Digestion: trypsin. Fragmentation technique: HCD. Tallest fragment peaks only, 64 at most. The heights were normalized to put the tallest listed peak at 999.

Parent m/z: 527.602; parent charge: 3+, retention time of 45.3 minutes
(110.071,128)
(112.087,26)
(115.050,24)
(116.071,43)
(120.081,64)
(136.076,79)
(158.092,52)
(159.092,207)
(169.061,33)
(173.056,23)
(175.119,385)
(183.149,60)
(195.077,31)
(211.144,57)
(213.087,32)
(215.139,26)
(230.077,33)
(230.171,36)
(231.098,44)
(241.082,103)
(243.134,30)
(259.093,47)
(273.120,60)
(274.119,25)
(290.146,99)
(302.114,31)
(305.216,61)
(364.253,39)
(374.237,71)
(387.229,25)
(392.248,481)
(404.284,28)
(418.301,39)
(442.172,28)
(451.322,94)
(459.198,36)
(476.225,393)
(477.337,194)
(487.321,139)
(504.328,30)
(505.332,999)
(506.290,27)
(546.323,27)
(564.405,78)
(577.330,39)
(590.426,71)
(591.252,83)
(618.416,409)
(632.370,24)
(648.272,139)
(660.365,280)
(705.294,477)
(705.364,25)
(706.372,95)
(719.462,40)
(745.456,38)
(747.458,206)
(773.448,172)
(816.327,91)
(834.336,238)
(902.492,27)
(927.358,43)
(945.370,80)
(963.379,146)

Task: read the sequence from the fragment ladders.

Neutral precursor mass: 1579.784 Da, from m/z 527.602 at charge 3+.

y fragments, read from the C-terminus, starting with one water and one proton (19.018):
y1 175.119: +156.101 = R
y2 290.146: +115.027 = D
y3 476.225: +186.079 = W
y4 591.252: +115.027 = D
y5 648.272: +57.020 = G
y6 705.294: +57.022 = G
y7 834.336: +129.042 = E
y8 963.379: +129.043 = E
End of the y ladder to MH+: 617.41 = unidentified residues

The b ions, taken from the N-terminus, build up from a proton (1.007):
b1 392.248: +391.241 = S with the terminal +304.21
b2 505.332: +113.084 = L/I
b3 618.416: +113.084 = L/I
b4 747.458: +129.042 = E

Match = [+304.2071]-SLIEEGGDWDR, mass (calc.) = 1579.780 Da. Telling L from I takes more than these masses.

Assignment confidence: 99%
Peak labels: 505.332 b2, 392.248 b1, 705.294 y6, 618.416 b3, 476.225 y3, 175.119 y1, 834.336 y7, 159.092 immonium W, 747.458 b4, 477.337 a2, 963.379 y8, 487.321 b2-H2O, 648.272 y5, 241.082 int EE-H2O, 290.146 y2, 816.327 y7-H2O, 591.252 y4, 945.370 y8-H2O, 305.216 tag ion, 273.120 y2-NH3, 158.092 y1-NH3, 259.093 int EE, 231.098 int EE-CO, 719.462 a4, 364.253 a1, 459.198 y3-NH3, 230.077 int GGD, 302.114 int DW, 243.134 int IE, 112.087 immonium R-NH3, 215.139 int IE-CO, 274.119 int DW-CO, 115.050 int GG, 173.056 int GD